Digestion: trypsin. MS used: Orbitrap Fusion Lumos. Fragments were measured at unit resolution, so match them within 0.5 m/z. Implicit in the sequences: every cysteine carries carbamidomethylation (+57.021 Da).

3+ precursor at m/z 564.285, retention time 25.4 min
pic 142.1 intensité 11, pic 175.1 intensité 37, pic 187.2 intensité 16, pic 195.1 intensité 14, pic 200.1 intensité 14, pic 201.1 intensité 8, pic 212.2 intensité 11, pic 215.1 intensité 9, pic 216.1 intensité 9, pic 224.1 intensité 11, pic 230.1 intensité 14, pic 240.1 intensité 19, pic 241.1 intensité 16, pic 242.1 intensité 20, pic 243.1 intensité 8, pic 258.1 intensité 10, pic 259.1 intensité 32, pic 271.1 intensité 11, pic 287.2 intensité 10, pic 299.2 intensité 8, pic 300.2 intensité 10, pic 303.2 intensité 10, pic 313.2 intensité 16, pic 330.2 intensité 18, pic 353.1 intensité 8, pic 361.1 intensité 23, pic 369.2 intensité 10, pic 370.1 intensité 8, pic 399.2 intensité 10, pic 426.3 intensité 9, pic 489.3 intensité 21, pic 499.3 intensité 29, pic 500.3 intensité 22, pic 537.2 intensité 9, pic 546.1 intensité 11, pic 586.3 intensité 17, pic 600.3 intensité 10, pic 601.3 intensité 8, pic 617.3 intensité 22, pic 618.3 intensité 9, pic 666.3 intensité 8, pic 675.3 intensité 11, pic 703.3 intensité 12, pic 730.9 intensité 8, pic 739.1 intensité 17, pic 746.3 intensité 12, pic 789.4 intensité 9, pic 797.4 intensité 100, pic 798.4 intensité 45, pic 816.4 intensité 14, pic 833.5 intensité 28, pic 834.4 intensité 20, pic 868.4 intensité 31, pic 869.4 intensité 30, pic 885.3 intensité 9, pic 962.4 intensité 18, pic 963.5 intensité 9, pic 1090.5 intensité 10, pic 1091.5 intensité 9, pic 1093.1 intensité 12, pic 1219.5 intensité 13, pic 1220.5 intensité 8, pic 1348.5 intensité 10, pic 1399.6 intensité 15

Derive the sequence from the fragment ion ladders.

Precursor: m/z 564.285; charge: 3+; neutral mass: 1689.833 Da.

y series | from C-terminus | start H2O + H+ (19.018):
y1 175.1: +156.1 = R
y2 361.1: +186.0 = W
y3 489.3: +128.2 = K/Q
y4 617.3: +128.0 = K/Q
y5 746.3: +129.0 = E
y6 833.5: +87.2 = S
y7 962.4: +128.9 = E
y8 1090.5: +128.1 = K/Q
y9 1219.5: +129.0 = E
y10 1348.5: +129.0 = E
Remaining mass between the last y ion and MH+: 342.3 = a gap that may be R + W (this step gives no order)

That gives (342.3 Da)EE(K/Q)ESE(K/Q)(K/Q)WR; these steps do not settle the rest.

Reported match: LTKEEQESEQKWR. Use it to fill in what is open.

- LTK: calculated 342.227, observed 342.3
Peptide mass: 1689.832 Da (calculated).

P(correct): 0.99
Explained peaks: 175.1 -> y(1), 187.2 -> a(2), 215.1 -> b(2), 361.1 -> y(2), 489.3 -> y(3), 546.1 -> y(8)++, 600.3 -> y(4)-NH3, 617.3 -> y(4), 618.3 -> y(4) isotope, 675.3 -> y(10)++, 739.1 -> y(11)++, 746.3 -> y(5), 789.4 -> y(12)++, 833.5 -> y(6), 962.4 -> y(7), 963.5 -> y(7) isotope, 1090.5 -> y(8), 1219.5 -> y(9), 1220.5 -> y(9) isotope, 1348.5 -> y(10)